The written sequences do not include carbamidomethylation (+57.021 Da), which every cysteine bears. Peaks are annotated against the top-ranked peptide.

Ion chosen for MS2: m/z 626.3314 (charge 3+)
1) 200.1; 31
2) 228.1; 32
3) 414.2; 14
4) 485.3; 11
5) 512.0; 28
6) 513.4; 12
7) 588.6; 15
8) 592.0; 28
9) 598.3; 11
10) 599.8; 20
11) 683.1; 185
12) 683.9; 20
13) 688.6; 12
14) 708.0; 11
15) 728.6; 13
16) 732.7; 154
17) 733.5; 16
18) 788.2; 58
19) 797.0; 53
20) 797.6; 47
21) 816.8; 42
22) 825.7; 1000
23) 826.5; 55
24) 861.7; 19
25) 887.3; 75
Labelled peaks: y9++ 512.0 | y12++ 683.1 | y13++ 732.7 | y14++ 797.0 | y15++ 825.7 | b2 228.1 | b4 414.2
Assignment: NLGEVINDESLKEAFAK
Estimated probability: 90%
Lower-ranked matches: -
Modified residues: none
Elemental formula: C82H133N21O29
Calculated monoisotopic mass: 1875.9578 Da
Mass error: +7.8 ppm
Share of listed intensity explained: 75%
Protein match: Polyadenylate-binding protein (PABP1D, A0AA51UD16)
Residues: 297-313
Observed mass: 1875.972 Da
Stretches of unproven order: N1-L2, I6-D8, E9-K17

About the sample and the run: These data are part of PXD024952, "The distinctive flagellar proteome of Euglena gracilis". In terms of species, the sample is from Euglena gracilis. The sample: strain: Z1; medium: Hutner's medium; material: flagellar fraction. Enzyme used for proteolysis: trypsin. MS2 spectra: CID, acquired on LTQ Orbitrap Velos. The fragment scans are low resolution (about ±0.5 m/z).